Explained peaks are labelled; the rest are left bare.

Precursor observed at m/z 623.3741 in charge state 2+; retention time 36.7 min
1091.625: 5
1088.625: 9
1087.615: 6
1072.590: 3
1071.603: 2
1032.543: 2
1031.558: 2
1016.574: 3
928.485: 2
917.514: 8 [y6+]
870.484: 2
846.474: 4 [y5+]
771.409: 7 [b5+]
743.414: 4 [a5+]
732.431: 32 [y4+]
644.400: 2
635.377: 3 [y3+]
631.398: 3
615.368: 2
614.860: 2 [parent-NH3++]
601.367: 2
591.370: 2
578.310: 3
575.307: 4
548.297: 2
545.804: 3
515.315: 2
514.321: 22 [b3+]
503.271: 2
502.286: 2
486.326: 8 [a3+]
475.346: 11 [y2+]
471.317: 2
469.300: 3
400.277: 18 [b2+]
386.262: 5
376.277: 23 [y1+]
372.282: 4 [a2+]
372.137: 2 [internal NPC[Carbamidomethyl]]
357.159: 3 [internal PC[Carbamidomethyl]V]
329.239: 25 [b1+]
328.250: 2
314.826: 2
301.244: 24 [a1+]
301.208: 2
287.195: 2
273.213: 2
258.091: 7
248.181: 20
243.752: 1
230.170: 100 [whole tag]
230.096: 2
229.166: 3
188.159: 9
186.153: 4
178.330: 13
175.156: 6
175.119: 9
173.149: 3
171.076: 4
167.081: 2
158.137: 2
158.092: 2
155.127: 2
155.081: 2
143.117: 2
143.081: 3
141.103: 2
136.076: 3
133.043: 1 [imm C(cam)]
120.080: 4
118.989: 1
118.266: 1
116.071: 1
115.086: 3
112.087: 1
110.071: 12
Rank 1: [TMT6plex]-VANPC[Carbamidomethyl]VK[TMT6plex] (prob. 99%)
Precursor error: +1.6 ppm; Matched intensity: 59%; Species: Homo sapiens; Residues the ladder does not order: none

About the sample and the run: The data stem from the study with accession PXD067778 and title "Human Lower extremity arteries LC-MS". The specimen is from Homo sapiens. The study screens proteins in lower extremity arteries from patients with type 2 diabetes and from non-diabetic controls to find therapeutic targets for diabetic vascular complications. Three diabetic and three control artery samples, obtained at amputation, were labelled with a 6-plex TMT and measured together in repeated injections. The sample was digested using trypsin. Mass spectrometer TripleTOF 5600, fragmentation HCD.